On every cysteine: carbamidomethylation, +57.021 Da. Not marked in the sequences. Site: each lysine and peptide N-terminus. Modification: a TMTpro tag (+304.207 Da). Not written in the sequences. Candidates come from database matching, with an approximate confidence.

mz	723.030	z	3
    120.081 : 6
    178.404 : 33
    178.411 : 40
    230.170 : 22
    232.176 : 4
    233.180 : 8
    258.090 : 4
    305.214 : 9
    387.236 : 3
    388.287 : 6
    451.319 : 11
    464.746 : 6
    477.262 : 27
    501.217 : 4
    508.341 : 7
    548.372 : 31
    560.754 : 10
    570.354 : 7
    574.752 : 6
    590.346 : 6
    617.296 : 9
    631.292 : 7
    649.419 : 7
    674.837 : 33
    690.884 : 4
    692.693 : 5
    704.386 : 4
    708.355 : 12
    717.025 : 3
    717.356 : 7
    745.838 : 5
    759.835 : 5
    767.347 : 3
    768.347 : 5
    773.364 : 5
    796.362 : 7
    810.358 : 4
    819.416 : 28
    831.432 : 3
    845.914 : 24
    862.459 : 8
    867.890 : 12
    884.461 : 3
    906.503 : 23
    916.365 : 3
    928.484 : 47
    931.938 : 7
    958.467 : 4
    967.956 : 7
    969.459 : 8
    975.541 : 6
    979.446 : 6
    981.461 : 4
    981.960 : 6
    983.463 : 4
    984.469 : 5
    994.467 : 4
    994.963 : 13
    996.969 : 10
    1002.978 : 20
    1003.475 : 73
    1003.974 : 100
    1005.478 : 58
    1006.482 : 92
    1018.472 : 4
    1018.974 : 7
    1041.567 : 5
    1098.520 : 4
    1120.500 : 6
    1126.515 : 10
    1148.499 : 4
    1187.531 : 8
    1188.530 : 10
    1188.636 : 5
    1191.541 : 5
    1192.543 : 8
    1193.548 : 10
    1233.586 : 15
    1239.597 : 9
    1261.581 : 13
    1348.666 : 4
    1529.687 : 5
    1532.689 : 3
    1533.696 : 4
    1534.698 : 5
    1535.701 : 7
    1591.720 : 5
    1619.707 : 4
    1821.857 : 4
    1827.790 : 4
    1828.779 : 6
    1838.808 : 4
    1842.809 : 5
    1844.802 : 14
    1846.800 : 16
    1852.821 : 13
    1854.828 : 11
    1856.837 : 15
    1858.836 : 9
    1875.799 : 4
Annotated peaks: nothing assigned
Match: not identified

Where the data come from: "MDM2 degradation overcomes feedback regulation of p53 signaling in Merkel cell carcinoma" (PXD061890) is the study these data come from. Sample organism: Homo sapiens. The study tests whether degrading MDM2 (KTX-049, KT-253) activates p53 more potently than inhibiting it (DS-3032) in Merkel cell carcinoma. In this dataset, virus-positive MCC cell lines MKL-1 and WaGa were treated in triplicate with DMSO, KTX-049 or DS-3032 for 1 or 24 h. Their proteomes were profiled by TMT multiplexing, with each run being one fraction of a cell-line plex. Cells lysed in 8 M urea/EPPS, reduced (TCEP), alkylated (iodoacetamide), methanol-chloroform precipitated, trypsin digested, TMT labelled and fractionated; analysed on Orbitrap Fusion Lumos. Digestion: trypsin. MS2 spectra: HCD, acquired on Orbitrap Fusion Lumos.